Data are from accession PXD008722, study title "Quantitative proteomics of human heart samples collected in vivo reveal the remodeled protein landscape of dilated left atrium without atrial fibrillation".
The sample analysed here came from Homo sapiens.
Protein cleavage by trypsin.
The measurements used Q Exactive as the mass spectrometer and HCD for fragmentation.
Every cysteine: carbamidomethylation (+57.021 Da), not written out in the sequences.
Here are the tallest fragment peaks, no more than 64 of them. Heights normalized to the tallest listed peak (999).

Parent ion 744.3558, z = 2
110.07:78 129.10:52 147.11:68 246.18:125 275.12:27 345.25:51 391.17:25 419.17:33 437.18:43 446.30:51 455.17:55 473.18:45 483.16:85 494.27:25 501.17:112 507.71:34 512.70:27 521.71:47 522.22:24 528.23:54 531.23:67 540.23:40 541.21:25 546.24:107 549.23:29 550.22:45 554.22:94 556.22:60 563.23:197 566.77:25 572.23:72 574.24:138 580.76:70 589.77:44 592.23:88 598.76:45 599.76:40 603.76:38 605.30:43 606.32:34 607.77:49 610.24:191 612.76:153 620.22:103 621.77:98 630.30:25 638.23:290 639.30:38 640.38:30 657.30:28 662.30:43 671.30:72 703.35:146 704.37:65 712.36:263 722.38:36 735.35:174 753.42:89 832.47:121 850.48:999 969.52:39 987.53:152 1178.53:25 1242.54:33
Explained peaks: 147.11 [y1], 246.18 [y2], 345.25 [y3], 446.30 [y4], 640.38 [y6], 753.42 [y7], 850.48 [y8], 987.53 [y9], 494.27 [y9^2], 606.32 [y11^2], 501.17 [b4], 638.23 [b5], 521.71 [b9^2], 572.23 [b10^2], 1242.54 [b11], 621.77 [b11^2], 671.30 [b12^2], 129.10 [y1-H2O], 832.47 [y8-H2O], 969.52 [y9-H2O], 437.18 [b4-CH4SO], 483.16 [b4-H2O], 574.24 [b5-CH4SO], 620.22 [b5-H2O], 512.70 [b9-H2O^2], 563.23 [b10-H2O^2], 1178.53 [b11-CH4SO], 612.76 [b11-H2O^2], 662.30 [b12-H2O^2], 473.18 [a4], 610.24 [a5], 712.36 [parent-CH4SO^2], 735.35 [parent-H2O^2], 275.12 [int(HH)], 605.30 [int(PP(ox)GHTV)], 110.07 [immonium H]
Shortlist:
#1 EM(ox)SHHPP(ox)GHTVVK (0.90)
Theoretical neutral mass: 1486.6987 Da
Bonds covered: 9 of 12
Taxon: Homo sapiens
Observed mass: 1486.697 Da
Stretches of unproven order: E1-M2, S3-H4, G8-H9